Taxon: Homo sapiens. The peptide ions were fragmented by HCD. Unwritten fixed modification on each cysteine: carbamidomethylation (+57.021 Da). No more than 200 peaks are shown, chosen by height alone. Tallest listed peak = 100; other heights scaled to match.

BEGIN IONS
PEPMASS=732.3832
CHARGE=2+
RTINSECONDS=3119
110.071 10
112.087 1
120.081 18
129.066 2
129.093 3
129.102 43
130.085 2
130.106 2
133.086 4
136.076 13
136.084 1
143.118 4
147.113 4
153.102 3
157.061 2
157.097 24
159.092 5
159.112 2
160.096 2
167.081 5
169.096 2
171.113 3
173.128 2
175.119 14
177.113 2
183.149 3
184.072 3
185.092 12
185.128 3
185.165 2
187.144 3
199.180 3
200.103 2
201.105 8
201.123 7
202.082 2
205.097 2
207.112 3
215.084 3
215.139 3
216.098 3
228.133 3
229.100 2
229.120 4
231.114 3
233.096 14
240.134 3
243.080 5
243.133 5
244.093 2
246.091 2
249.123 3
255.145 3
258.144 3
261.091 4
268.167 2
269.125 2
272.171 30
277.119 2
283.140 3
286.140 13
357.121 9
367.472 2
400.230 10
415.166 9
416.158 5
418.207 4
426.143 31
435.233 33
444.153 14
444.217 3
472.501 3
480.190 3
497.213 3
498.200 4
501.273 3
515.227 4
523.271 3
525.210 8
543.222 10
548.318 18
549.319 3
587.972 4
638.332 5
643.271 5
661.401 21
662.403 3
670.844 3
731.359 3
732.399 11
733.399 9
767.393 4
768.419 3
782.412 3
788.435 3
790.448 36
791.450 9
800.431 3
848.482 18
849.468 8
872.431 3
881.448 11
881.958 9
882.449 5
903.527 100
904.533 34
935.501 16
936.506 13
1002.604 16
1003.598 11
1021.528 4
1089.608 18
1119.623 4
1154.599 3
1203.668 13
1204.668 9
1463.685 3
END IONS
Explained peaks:
y1 +R	175.119
y2 +P	272.171
y3 +Y	435.233
y4 +L	548.318
y5 +I	661.401
y6 +E	790.448
y7 +L	903.527
y8 +V	1002.604
y10 +NS	1203.668
b2 +EM	261.091
y2-NH3	255.145
y3-NH3	418.207
b2-H2O	243.080
b3-H2O	357.121
b4-H2O	444.153
b5-H2O	543.222
a2	233.096
internal-NS-H2O	184.072
internal-NS	202.082
internal-LE-CO	215.139
internal-LE	243.133
internal-MN	246.091
immonium R-NH3	112.087
immonium Y	136.076
y4 iso1	549.319
y5 iso1	662.403
y6 iso1	791.450
y7 iso1	904.533
y10 iso1	1204.668
First choice: EMNSVLEILYPR
Estimated confidence: 99%
PTMs: none; Chemical formula: C65H106N16O20S; Precursor mass error: +1.9 ppm; Explained intensity: 46%; Bonds covered: 9 of 11; Protein's organism: Homo sapiens